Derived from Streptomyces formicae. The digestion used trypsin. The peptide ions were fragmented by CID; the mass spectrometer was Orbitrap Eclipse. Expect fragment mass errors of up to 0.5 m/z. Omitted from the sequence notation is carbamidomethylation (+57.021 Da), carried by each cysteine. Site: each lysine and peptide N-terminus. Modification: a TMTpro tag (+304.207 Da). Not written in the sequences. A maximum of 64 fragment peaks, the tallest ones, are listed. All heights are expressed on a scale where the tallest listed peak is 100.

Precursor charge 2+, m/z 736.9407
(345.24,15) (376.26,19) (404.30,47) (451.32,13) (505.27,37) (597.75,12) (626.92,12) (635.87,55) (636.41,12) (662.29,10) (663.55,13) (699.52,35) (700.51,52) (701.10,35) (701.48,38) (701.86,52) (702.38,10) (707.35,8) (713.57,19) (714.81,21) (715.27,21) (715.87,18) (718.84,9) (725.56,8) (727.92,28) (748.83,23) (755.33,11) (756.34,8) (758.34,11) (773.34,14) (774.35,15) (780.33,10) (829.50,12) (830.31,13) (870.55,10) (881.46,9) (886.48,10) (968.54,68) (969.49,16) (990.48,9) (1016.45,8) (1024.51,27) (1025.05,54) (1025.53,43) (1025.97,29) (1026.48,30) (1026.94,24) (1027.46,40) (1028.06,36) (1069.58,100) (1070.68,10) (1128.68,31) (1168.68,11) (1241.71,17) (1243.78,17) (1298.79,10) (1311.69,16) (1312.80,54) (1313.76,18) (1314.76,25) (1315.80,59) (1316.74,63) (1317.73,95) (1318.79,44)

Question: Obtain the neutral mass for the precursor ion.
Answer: 1471.867 Da, from (m/z − 1.00728) × 2.

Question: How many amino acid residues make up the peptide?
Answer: Residue count: 12.

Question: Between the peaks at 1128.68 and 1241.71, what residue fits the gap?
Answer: A residue mass of 113.08, that of leucine or isoleucine (L/I), matches the observed gap of 113.03.

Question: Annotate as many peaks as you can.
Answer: y3 345.24, a1 376.26, b1 404.30, b2 505.27, precursor-H2O^2 727.92, y8 758.34, b6 829.50, y10 968.54, y10 isotope 969.49, y11 1069.58, y11 isotope 1070.68, b9 1128.68, b10 1241.71, b11 1298.79

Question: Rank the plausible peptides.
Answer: VTPLGGLGEIGR (confidence 0.99)

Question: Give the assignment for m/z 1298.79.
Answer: m/z 1298.79 is labelled b11, which refers to the first 11 residues (VTPLGGLGEIG), charge 1+.

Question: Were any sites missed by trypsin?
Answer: No missed cleavages.

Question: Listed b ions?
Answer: b1, b2, b6, b9, b10 and b11.

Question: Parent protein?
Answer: Ribonuclease J (rnj, A0A291QGQ4), residues 21 to 32.